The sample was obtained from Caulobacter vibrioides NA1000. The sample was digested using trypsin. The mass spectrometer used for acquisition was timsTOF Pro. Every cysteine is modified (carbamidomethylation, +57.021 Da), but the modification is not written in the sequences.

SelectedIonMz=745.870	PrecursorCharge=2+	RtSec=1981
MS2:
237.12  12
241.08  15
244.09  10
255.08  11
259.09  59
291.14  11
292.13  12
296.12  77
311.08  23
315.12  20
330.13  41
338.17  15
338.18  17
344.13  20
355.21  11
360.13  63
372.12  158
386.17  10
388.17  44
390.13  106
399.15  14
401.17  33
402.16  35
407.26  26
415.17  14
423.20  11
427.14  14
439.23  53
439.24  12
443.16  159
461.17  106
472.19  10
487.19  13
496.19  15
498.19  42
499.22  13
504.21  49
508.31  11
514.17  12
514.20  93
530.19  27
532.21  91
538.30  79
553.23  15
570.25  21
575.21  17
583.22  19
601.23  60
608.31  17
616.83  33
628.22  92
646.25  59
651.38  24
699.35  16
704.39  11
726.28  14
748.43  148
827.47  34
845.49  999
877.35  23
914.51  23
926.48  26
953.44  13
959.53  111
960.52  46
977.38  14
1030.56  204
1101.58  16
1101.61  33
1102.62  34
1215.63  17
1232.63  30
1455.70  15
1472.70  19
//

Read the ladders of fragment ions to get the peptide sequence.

The precursor ion (m/z 745.870, charge 2+) has a neutral mass of 1489.725 Da.

Take water plus a proton (19.018) as the start and read the y series from the C-terminus:
y2 338.18: +319.16 = a mass that would fit R + Y
y3 439.23: +101.05 = T
y4 538.30: +99.07 = V
y5 651.38: +113.08 = L/I
y6 748.43: +97.05 = P
y7 845.49: +97.06 = P
y8 959.53: +114.04 = N
y9 1030.56: +71.03 = A
y10 1101.61: +71.05 = A
y11 1232.63: +131.02 = M
Taking the last y ion from MH+ leaves 258.10 = possibly E + E

Starting from a proton (1.007), the b series reads from the N-terminus:
b2 259.09: +258.08 = possibly E + E
b3 390.13: +131.04 = M
b4 461.17: +71.04 = A
b5 532.21: +71.04 = A
b6 646.25: +114.04 = N
b 953.44: +307.19 = an unread stretch

Putting the steps together: [258.08 Da]MAANPPLVT[319.16 Da]. This is not a full sequence. L stands for leucine or isoleucine, which have the same mass.

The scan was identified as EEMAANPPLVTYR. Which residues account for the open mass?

258.08 Da is EE, whose residues add up to 258.085.
319.16 Da is YR, whose residues add up to 319.164.
Its calculated mass is 1489.724 Da, and the precursor gives 1489.725.

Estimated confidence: 0.99
Peak annotations: 338.18 y2 +YR; 439.23 y3 +T; 538.30 y4 +V; 651.38 y5 +L; 748.43 y6 +P; 845.49 y7 +P; 959.53 y8 +N; 1030.56 y9 +A; 1101.61 y10 +A; 1232.63 y11 +M; 616.83 y11(2+); 259.09 b2 +EE; 390.13 b3 +M; 461.17 b4 +A; 532.21 b5 +A; 646.25 b6 +N; 953.44 b9 +PPL; 827.47 y7-H2O; 1215.63 y11-NH3; 608.31 y11-NH3(2+); 241.08 b2-H2O; 372.12 b3-H2O; 443.16 b4-H2O; 514.20 b5-H2O; 726.28 b7-NH3; 504.21 a5; 388.17 internal-MAAN; 407.26 internal-PPLV; 508.31 internal-PPLVT; 1102.62 y10 iso1